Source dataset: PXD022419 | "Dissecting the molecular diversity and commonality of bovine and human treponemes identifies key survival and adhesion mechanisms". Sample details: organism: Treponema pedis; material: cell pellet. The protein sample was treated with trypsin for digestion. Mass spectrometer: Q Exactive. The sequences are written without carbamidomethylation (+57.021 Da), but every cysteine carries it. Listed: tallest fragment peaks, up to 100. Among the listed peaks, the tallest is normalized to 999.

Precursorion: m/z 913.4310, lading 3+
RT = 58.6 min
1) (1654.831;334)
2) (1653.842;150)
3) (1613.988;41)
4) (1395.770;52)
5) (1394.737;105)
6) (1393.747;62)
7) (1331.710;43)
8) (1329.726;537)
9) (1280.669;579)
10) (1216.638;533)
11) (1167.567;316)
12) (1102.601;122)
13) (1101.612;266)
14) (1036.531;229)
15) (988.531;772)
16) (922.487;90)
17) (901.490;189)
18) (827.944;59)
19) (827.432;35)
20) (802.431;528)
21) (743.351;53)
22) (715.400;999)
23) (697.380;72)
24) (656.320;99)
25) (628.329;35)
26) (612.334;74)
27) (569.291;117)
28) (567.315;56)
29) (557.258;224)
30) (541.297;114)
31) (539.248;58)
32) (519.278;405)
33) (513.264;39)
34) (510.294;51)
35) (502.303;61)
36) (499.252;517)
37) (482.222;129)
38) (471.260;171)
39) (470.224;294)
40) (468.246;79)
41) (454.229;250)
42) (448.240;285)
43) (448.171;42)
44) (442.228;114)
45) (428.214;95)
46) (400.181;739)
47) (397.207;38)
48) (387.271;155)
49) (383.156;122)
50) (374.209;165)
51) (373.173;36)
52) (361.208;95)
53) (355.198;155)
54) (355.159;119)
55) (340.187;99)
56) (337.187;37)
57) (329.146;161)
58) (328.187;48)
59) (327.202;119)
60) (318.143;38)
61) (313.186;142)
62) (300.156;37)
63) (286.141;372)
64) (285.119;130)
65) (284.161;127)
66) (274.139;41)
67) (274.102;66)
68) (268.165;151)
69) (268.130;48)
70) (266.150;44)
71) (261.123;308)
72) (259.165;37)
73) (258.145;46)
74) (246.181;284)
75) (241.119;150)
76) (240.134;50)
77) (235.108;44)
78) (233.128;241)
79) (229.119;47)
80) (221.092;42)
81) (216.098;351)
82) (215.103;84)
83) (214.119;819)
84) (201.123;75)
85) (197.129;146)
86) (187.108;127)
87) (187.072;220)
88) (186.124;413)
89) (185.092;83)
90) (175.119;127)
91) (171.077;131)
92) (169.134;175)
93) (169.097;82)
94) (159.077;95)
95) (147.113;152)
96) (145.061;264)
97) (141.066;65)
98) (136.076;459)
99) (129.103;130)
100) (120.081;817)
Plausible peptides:
1) SGAFSAGGYDGDPYILMNYKEDVIR | 0.90
Mods: none
Monoisotopic mass: 2737.2694 Da
Precursor mass error: +0.7 ppm
Explained intensity: 22%
Bond coverage: 11 of 24
Source protein: Oligopeptidase F (pepF, S5ZZB5)
Observed mass: 2737.271 Da
Assigned peaks:
120.081,imm(F)
136.076,imm(Y)
145.061,b2
175.119,y1
216.098,b3
328.187,int DVI
355.159,int KED-H2O
373.173,int KED
374.209,int PYI
387.271,y3
502.303,y4
697.380,y11^2
827.432,y13^2
922.487,y7
1036.531,y8
1167.567,y9
1280.669,y10
1393.747,y11
1653.842,y13